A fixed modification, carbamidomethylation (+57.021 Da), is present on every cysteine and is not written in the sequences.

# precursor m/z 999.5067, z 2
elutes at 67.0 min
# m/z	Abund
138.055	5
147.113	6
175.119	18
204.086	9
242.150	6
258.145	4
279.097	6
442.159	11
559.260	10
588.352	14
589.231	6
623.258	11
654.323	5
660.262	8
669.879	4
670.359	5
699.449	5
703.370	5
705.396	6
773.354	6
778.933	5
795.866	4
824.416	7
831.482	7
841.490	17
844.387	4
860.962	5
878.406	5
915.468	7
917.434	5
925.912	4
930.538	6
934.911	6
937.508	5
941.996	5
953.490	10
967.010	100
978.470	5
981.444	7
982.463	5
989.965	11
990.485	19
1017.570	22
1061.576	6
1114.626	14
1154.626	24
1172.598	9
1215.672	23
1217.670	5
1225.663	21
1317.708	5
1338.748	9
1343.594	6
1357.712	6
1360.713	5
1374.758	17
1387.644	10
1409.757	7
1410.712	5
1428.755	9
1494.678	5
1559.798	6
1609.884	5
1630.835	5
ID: DYYFALAHSVKDNLVSR (99%)
Formula: C91H136N24O27; Cleavages seen: 12 of 16; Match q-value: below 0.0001; Protein match: Alpha-1,4 glucan phosphorylase (100117812, A0A7M7H8P1); Protein positions: 51-67; Taxon: Nasonia vitripennis; Residues whose order the peaks leave open: V10-K11, N13-S16
Annotation:
175.119 y1
279.097 b2
442.159 b3
588.352 y5
589.231 b4
660.262 b5
669.879 y12++
703.370 y6
705.396 y13++
773.354 b6
778.933 y14++
844.387 b7
930.538 y8
941.996 y16++
981.444 b8
1017.570 y9
1154.626 y10
1225.663 y11
1338.748 y12

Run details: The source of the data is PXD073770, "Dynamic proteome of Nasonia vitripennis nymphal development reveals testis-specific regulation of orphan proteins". Material from Nasonia vitripennis was analysed. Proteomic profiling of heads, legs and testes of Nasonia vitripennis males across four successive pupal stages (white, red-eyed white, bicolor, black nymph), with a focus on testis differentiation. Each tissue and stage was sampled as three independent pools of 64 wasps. Digest: trypsin. Recorded on Q Exactive HF.